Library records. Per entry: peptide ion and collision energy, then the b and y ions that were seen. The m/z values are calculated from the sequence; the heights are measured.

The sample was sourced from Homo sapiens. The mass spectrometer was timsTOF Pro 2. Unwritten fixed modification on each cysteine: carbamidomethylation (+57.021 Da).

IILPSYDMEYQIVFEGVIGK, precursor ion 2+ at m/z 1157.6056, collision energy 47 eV
340.259 49 b3
602.351 20 y6
749.419 100 y7
802.435 27 b7
1225.581 22 b10
1252.694 20 y11
1381.736 67 y12
1627.804 53 y14

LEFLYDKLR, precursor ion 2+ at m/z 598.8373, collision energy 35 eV
288.203 60 y2
390.202 55 b3
416.298 79 y3
531.325 13 y4
694.388 100 y5
807.472 69 y6
954.541 68 y7
1083.583 33 y8

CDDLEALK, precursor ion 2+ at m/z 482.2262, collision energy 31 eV
276.065 27 b2
331.234 49 y3
391.092 82 b3
460.277 21 y4
504.176 17 b4
573.361 87 y5
633.218 24 b5
688.388 36 y6
803.415 100 y7

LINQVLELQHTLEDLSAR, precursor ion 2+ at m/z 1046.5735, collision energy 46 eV
446.272 56 y4
469.277 29 b4
561.299 90 y5
568.345 64 b5
681.429 100 b6
690.342 79 y6
803.426 54 y7
810.472 12 b7
904.473 52 y8
923.556 12 b8
1041.532 69 y9
1169.591 12 y10
1188.674 11 b10
1282.675 63 y11
1289.721 12 b11
1402.805 34 b12
1411.718 11 y12
1524.802 64 y13
1623.870 12 y14
1646.875 28 b14

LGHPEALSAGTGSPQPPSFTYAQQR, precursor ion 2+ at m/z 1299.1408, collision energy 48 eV
665.337 100 y5
718.388 35 b7
766.384 32 y6
1091.548 66 b12
1178.580 49 b13
1194.590 37 y10
1419.702 31 y12